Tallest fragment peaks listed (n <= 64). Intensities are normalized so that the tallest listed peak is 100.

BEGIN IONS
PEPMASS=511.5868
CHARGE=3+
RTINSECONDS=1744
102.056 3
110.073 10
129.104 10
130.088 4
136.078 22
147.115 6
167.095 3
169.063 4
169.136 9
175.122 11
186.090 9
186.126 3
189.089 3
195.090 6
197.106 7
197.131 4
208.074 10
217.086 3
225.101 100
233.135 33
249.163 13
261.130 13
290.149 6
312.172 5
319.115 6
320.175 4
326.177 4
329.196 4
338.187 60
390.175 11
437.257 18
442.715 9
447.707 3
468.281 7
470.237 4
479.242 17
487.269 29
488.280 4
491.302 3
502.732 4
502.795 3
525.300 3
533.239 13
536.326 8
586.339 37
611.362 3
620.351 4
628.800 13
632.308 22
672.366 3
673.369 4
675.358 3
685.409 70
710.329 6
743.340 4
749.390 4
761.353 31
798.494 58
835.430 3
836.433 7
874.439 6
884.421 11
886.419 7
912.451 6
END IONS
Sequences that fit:
  LYSEQYEESTRK, 90%
Mods: none
Molecular formula: C66H101N17O25
Intensity explained: 12%
Stretches of unproven order: S3-Q5, S9-R11
Assigned peaks:
147.115: y1
491.302: y4
620.351: y5
749.390: y6
912.451: y7
628.800: y10^2
710.329: y11^2
129.104: y1-H2O
130.088: y1-NH3
249.163: a2
102.056: immonium E
136.078: immonium Y
Probably mixed in: SHIVVGTPGR, 2+, precursor 511.80. Ions: y1 175.122, b2 225.101, y3 329.196, b3 338.187, b4 437.257, y5 487.269, b5 536.326, y6 586.339, y7 685.409, y8 798.494

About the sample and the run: Sample conditions: material: bacterial cells; medium: meat simulation medium; time: exponential growth phase. Proteins were cut into peptides with trypsin. Tandem mass spectra were obtained on Q Exactive HF-X by means of HCD fragmentation.